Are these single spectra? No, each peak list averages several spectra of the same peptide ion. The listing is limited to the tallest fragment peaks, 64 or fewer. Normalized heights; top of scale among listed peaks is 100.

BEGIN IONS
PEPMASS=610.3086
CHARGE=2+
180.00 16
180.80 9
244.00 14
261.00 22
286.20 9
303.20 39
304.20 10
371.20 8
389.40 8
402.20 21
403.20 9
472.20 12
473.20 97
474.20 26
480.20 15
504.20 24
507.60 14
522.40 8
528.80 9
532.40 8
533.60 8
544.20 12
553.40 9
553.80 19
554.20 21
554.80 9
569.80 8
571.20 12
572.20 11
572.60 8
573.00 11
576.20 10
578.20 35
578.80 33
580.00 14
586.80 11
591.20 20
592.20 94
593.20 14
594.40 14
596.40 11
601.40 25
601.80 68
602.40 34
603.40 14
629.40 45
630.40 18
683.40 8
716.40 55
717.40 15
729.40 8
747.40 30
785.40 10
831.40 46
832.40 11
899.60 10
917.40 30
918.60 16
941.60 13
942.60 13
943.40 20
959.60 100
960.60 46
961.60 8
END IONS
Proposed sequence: LM(ox)QDSGVAVQR
Posterior probability: 99%
Not ruled out: none
PTMs: oxidation on M2
Chemical formula: C49H86N16O18S
Theoretical neutral mass: 1218.6027 Da
Stretches of unproven order: G6-V7, Q10-R11
Assigned peaks:
* 303.20 = y2
* 402.20 = y3
* 473.20 = y4
* 629.40 = y6
* 716.40 = y7
* 831.40 = y8
* 959.60 = y9
* 480.20 = y9^2+
* 553.80 = y10^2+
* 261.00 = b2
* 504.20 = b4
* 591.20 = b5
* 747.40 = b7
* 917.40 = b9
* 371.20 = b3-18
* 729.40 = b7-18
* 601.40 = parent-18^2+
* 474.20 = y4 isotope
* 630.40 = y6 isotope
* 717.40 = y7 isotope
* 832.40 = y8 isotope
* 918.60 = b9 isotope
* 960.60 = y9 isotope

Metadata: Origin (species): Danio rerio. Dissociation method: CID. The fragment scans are low resolution (about ±0.5 m/z).